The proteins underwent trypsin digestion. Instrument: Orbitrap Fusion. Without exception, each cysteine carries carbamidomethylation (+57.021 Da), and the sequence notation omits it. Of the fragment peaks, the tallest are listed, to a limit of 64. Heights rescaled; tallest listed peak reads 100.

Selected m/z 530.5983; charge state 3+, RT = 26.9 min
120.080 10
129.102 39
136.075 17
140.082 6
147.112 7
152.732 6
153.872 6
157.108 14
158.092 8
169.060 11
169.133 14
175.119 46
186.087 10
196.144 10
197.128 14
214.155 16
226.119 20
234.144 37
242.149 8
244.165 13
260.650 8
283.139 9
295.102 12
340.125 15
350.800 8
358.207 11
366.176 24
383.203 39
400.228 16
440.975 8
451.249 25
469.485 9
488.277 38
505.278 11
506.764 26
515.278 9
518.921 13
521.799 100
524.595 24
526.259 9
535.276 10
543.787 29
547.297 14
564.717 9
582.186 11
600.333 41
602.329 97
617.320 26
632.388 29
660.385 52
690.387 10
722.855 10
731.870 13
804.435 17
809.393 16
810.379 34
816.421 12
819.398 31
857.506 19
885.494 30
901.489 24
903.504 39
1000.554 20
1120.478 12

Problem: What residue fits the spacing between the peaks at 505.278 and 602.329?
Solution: A residue mass of 97.053, that of proline (P), matches the observed gap of 97.051.

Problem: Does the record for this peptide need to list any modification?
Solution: Negative.

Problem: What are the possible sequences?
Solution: QGGNFGQGNKPFGGPK (secure)

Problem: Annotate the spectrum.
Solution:
602.329 y6+
129.102 y1-H2O+
543.787 y11++
617.320 y12++
506.764 y10-NH3++
451.249 y9++
901.489 y9+
524.595 p-H2O+++
340.125 b4-NH3+
244.165 y2+
358.207 y4+
169.060 b2-NH3+
505.278 y5+
722.855 y15-NH3++
120.080 imm F
535.276 y11-NH3++
186.087 b2+
515.278 y10++
158.092 a2+
147.112 y1+

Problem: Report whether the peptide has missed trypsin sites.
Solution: Missed sites: 0.